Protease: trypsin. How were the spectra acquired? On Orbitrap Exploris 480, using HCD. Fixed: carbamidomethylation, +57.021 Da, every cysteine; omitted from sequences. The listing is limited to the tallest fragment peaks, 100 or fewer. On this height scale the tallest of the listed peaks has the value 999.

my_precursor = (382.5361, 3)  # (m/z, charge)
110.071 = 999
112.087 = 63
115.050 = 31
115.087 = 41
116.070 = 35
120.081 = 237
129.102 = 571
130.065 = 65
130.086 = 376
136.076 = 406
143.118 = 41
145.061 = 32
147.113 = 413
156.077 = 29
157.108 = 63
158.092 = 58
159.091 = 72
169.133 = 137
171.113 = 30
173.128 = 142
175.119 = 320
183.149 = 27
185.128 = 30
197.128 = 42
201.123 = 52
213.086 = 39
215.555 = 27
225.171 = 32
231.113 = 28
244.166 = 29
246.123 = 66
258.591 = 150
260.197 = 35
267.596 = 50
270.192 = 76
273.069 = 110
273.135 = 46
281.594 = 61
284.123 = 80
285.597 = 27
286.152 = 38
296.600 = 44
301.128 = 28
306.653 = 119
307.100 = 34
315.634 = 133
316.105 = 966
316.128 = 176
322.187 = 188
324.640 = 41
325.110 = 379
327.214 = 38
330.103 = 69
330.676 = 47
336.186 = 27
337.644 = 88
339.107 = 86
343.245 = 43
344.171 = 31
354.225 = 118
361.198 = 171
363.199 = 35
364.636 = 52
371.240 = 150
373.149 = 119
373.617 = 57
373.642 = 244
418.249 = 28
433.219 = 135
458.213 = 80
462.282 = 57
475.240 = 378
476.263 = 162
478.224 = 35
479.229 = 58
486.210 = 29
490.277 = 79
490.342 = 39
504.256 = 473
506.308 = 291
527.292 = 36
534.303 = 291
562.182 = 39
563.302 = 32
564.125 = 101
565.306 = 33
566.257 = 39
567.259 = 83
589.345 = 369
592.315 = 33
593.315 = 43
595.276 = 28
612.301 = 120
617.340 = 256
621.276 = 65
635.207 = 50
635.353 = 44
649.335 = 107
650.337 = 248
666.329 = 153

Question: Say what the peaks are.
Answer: 175.119 is y1+ +R, 361.198 is y2+ +W, 475.240 is y3+ +N, 612.301 is y4+ +H, 306.653 is y4++, 270.192 is b2+ +RI, 371.240 is b3+ +T, 534.303 is b4+ +Y, 336.186 is b5++ +H, 157.108 is y1-H2O+, 158.092 is y1-NH3+, 344.171 is y2-NH3+, 458.213 is y3-NH3+, 595.276 is y4-NH3+, 343.245 is a3+, 506.308 is a4+, 110.071 is imm. H, 112.087 is imm. R-NH3, 136.076 is imm. Y, 159.091 is imm. W

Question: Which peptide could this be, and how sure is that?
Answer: RITYHNWR
Probability correct: 99%